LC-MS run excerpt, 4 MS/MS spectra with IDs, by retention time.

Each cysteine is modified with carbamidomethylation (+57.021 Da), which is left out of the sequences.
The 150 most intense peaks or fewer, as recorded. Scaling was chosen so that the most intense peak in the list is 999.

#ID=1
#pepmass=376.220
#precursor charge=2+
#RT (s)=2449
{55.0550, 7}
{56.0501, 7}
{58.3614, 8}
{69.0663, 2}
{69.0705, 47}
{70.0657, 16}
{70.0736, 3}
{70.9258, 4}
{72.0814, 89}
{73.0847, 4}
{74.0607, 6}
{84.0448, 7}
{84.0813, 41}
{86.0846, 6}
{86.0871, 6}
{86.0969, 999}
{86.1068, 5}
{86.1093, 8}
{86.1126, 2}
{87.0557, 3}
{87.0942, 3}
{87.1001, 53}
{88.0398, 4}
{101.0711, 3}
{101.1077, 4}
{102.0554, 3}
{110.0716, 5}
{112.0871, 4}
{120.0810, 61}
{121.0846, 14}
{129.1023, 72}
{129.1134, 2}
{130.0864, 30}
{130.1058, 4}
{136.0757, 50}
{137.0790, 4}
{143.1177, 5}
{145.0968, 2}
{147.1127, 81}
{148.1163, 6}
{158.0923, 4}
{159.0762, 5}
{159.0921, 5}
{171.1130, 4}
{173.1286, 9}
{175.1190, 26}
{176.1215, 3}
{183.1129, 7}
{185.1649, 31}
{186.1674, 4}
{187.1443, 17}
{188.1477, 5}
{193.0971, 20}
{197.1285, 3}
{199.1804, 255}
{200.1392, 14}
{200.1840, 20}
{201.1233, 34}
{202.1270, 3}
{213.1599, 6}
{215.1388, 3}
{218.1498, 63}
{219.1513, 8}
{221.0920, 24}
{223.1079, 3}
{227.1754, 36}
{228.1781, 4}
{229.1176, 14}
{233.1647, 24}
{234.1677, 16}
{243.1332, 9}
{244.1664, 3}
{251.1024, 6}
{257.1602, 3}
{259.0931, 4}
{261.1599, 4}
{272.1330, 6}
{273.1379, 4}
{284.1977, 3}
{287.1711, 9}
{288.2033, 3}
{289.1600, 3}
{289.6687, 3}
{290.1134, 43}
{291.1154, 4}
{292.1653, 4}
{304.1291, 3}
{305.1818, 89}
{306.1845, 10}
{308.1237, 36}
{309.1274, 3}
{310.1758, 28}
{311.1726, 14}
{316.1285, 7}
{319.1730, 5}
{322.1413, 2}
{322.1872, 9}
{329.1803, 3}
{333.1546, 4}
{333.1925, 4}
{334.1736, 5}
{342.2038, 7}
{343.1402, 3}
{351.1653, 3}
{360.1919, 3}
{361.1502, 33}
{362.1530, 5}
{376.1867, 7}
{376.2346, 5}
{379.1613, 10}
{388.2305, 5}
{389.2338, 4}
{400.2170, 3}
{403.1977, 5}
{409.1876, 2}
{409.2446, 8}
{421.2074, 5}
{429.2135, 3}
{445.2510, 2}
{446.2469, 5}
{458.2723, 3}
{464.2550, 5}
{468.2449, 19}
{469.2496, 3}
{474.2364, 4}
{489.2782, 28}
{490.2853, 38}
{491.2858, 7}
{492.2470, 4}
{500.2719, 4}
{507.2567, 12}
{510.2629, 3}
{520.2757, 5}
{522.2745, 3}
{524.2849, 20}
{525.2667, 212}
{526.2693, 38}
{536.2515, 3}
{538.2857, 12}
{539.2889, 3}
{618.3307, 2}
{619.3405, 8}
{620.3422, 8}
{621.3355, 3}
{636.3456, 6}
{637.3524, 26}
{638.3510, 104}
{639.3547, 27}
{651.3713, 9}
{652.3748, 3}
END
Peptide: ILGYSAK - 0.99
Modifications: none
Bond coverage: 6 of 6
Protein: Delta-aminolevulinic acid dehydratase (hemB, D8DTV1)
Assigned peaks: 147.1127: y1, 218.1498: y2, 305.1818: y3, 468.2449: y4, 525.2667: y5, 638.3510: y6, 227.1754: b2, 284.1977: b3, 129.1023: y1-H2O, 130.0864: y1-NH3, 200.1392: y2-H2O, 201.1233: y2-NH3, 287.1711: y3-H2O, 507.2567: y5-H2O, 620.3422: y6-H2O, 199.1804: a2, 143.1177: internal LG-CO, 159.0762: internal SA, 171.1130: internal LG, 193.0971: internal GY-CO, 221.0920: internal GY, 223.1079: internal YS-CO, 251.1024: internal YS, 290.1134: internal GYS-H2O, 304.1291: internal YSA-H2O, 308.1237: internal GYS, 322.1413: internal YSA, 334.1736: internal LGY, 379.1613: internal GYSA, 421.2074: internal LGYS, 84.0813: imm(K-NH3), 86.0969: imm(L/I), 101.1077: imm(K), 136.0757: imm(Y), 130.1058: y1-H2O iso1, 137.0790: imm(Y) iso1, 148.1163: y1 iso1, 200.1840: a2 iso1, 202.1270: y2-NH3 iso1, 219.1513: y2 iso1, 228.1781: b2 iso1, 291.1154: internal GYS-H2O iso1, 306.1845: y3 iso1, 309.1274: internal GYS iso1, 469.2496: y4 iso1, 526.2693: y5 iso1, 639.3547: y6 iso1

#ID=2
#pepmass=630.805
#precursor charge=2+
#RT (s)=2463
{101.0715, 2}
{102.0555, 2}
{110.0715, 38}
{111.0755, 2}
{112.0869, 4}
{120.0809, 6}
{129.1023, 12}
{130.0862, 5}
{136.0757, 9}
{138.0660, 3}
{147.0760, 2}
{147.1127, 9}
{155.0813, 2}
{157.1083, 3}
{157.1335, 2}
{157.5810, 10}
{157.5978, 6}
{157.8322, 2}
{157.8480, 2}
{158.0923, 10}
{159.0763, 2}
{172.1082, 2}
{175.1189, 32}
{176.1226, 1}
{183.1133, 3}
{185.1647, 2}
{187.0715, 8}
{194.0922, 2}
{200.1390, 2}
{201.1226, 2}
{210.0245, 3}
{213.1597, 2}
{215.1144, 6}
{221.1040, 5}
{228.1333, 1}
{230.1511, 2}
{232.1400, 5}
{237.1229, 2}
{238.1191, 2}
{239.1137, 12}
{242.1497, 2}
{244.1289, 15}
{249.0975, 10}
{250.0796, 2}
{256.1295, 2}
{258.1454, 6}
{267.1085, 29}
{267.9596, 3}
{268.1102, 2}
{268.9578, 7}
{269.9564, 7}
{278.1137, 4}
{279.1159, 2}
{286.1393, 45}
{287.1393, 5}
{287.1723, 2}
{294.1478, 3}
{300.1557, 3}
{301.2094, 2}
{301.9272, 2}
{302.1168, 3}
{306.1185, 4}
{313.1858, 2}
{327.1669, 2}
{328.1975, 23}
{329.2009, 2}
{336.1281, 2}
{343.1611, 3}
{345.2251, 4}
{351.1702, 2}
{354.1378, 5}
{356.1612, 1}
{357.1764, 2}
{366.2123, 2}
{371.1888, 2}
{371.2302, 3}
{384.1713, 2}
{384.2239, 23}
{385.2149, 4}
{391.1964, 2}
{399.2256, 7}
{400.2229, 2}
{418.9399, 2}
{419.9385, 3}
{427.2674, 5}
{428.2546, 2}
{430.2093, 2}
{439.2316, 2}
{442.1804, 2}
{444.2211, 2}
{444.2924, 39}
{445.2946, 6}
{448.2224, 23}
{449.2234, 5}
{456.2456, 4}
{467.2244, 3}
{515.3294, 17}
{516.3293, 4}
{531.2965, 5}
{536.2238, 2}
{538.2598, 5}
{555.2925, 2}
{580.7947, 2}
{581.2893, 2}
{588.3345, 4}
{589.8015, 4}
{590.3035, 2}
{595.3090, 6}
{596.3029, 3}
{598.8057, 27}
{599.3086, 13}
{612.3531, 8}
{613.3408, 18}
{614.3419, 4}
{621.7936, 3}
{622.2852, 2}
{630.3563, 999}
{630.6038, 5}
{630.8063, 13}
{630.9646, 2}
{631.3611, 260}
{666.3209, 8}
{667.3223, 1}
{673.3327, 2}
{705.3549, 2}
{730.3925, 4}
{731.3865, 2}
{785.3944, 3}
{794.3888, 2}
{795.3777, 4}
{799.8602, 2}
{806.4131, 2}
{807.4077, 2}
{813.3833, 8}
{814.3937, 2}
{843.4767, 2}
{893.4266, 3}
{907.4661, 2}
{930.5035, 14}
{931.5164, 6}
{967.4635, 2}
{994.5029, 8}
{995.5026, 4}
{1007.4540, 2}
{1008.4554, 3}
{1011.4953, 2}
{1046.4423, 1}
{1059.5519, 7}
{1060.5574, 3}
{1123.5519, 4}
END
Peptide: HESIAQFPGM[Oxidation]K - 0.99
Modifications: oxidation on M10
Bond coverage: 10 of 10
Protein: Aminotransferase (PBR_1101, D8E011)
Assigned peaks: 147.1127: y1, 294.1478: y2, 351.1702: y3, 448.2224: y4, 794.3888: y7, 907.4661: y8, 994.5029: y9, 1123.5519: y10, 267.1085: b2, 354.1378: b3, 467.2244: b4, 538.2598: b5, 666.3209: b6, 813.3833: b7, 967.4635: b9, 129.1023: y1-H2O, 130.0862: y1-NH3, 230.1511: y2-CH4SO, 287.1723: y3-CH4SO, 384.2239: y4-CH4SO, 430.2093: y4-H2O, 730.3925: y7-CH4SO, 843.4767: y8-CH4SO, 930.5035: y9-CH4SO, 1059.5519: y10-CH4SO, 249.0975: b2-H2O, 336.1281: b3-H2O, 795.3777: b7-H2O, 239.1137: a2, 439.2316: a4, 785.3944: a7, 598.8057: precursor-CH4SO^2, 621.7936: precursor-H2O^2, 630.8063: precursor^2, 302.1168: internal PGM[Oxidation], 313.1858: internal IAQ, 444.2211: internal AQFP, 101.0715: imm(Q), 102.0555: imm(E), 110.0715: imm(H), 120.0809: imm(F), 111.0755: imm(H) iso1, 268.1102: b2 iso1, 449.2234: y4 iso1, 599.3086: precursor-CH4SO^2 iso1, 667.3223: b6 iso1, 814.3937: b7 iso1, 995.5026: y9 iso1, 1060.5574: y10-CH4SO iso1

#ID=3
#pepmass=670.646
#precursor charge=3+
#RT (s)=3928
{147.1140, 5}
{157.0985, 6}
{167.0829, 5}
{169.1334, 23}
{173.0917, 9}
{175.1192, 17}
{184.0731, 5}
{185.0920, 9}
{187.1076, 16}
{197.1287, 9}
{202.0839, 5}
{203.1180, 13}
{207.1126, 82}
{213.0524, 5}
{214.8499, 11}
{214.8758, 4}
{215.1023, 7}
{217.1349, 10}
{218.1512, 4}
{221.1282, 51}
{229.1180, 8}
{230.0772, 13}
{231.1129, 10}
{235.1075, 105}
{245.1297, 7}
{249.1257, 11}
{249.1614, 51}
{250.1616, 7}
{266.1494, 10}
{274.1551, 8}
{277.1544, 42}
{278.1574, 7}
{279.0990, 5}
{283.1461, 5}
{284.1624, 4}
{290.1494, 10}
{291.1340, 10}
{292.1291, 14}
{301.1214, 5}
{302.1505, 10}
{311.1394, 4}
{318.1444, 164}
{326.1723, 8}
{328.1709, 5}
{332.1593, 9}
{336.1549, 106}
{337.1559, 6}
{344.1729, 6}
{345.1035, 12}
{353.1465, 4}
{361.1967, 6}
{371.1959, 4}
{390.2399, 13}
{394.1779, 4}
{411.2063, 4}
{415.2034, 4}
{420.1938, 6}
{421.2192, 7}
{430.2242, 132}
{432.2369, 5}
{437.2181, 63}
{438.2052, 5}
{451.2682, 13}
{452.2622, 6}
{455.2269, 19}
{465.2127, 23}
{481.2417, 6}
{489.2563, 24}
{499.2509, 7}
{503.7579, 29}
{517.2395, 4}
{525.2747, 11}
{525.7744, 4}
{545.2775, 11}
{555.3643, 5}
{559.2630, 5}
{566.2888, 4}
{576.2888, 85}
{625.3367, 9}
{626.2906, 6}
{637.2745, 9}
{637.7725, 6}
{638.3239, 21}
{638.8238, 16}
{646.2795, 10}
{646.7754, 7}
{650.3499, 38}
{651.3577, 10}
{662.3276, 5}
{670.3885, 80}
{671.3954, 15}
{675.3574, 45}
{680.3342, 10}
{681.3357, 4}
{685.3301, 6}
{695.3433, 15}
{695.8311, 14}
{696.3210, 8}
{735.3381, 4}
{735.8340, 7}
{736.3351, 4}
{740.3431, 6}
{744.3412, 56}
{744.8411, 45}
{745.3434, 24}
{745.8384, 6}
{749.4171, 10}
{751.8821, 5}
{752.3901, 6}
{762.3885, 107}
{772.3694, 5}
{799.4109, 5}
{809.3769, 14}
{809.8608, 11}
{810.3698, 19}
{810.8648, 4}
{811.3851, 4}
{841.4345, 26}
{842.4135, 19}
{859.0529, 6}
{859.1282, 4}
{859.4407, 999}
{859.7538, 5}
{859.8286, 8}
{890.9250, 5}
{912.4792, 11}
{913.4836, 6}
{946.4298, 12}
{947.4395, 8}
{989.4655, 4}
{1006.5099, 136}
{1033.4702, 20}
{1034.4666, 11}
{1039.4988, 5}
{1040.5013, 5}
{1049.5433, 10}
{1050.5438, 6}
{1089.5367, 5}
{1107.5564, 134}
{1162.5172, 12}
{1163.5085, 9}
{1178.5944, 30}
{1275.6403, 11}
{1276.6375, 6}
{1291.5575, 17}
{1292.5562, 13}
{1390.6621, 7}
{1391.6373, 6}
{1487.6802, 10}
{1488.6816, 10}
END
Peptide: NDDYINPEHYVPTSFAK - 0.90
Modifications: none
Bond coverage: 13 of 16
Protein: Outer membrane protein beta-barrel domain-containing protein (PBR_2786, D8DZ73)
Assigned peaks: 147.1140: y1, 218.1512: y2, 277.1544: y5^2, 650.3499: y6, 749.4171: y7, 912.4792: y8, 1049.5433: y9, 525.2747: y9^2, 1178.5944: y10, 1275.6403: y11, 638.3239: y11^2, 695.3433: y12^2, 751.8821: y13^2, 890.9250: y15^2, 230.0772: b2, 345.1035: b3, 213.0524: b2-NH3, 202.0839: a2, 525.7744: y9^2 iso1, 638.8238: y11^2 iso1, 651.3577: y6 iso1, 752.3901: y13^2 iso1, 913.4836: y8 iso1, 1050.5438: y9 iso1, 1276.6375: y11 iso1
Looks chimeric with: YATFPSVSGAWR (2+), giving 175.1192: y1, 235.1075: b2, 336.1549: b3, 361.1967: y2, 432.2369: y3, 489.2563: y4, 576.2888: y5, 675.3574: y6, 762.3885: y7, 859.4407: y8, 1006.5099: y9, 1107.5564: y10

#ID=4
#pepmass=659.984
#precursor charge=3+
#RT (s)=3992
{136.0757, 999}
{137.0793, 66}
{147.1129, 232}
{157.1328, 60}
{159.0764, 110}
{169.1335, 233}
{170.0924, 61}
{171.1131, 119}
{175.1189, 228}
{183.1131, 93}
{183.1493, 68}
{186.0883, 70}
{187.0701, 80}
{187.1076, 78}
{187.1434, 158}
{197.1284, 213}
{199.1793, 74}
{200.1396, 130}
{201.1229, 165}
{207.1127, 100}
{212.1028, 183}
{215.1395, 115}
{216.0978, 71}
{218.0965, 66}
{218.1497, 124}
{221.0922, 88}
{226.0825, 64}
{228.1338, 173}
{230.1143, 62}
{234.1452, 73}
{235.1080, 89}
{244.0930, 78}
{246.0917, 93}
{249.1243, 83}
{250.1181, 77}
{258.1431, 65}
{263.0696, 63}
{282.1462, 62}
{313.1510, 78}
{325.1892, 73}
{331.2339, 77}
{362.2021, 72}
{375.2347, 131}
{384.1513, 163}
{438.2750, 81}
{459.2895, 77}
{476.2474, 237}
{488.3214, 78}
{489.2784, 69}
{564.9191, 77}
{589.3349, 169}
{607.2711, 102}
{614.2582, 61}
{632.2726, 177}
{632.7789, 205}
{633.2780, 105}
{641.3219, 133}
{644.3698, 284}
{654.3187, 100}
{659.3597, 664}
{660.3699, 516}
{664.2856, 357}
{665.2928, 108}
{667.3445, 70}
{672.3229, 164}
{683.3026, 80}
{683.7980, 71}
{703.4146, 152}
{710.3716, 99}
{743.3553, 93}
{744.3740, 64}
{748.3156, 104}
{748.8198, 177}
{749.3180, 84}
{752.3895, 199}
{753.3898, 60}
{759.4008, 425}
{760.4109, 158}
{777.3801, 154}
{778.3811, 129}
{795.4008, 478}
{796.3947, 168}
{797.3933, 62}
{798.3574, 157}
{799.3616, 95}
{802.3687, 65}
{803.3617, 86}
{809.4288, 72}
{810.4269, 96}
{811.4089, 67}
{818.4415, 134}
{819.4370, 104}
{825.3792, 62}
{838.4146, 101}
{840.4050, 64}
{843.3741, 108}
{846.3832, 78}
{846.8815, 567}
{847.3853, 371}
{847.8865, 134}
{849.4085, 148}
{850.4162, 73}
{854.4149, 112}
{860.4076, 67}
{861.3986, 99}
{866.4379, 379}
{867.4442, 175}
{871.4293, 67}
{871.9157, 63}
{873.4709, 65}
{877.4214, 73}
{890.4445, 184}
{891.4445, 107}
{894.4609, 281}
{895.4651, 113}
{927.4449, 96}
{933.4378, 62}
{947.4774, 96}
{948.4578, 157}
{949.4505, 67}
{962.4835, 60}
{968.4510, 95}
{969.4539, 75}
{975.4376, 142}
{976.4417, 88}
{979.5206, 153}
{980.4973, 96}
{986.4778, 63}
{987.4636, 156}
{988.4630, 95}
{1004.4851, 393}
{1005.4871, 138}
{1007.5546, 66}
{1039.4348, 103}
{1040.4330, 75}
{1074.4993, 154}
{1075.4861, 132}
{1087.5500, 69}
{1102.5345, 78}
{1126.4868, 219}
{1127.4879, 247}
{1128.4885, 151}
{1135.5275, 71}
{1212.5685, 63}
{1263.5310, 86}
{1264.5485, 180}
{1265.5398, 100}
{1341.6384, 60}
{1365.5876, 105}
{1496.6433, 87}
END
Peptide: YGYFTQTLNMDGQQIAK - 0.99
Modifications: none
Bond coverage: 11 of 16
Protein: Maltodextrin phosphorylase (malP, D8DWT3)
Assigned peaks: 147.1129: y1, 218.1497: y2, 331.2339: y3, 459.2895: y4, 644.3698: y6, 759.4008: y7, 890.4445: y8, 1004.4851: y9, 221.0922: b2, 384.1513: b3, 632.2726: b5, 200.1396: y2-H2O, 201.1229: y2-NH3, 986.4778: y9-H2O, 987.4636: y9-NH3, 614.2582: b5-H2O, 843.3741: b7-H2O, 136.0757: imm(Y), 137.0793: imm(Y) iso1, 633.2780: b5 iso1, 760.4109: y7 iso1, 891.4445: y8 iso1, 988.4630: y9-NH3 iso1, 1005.4871: y9 iso1

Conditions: The sample derives from Segatella baroniae B14. Prevotella bryantii B14 was grown anaerobically with or without monensin (ethanol vehicle control) and sampled over 72 h for label-free proteomics. The design compares monensin-treated and control cultures across time points, with triplicate cultures. Sample details: strain: B14; material: cells; medium: M2-B. The protease used was trypsin. For these measurements the instrument was Q Exactive HF and fragmentation was done by HCD.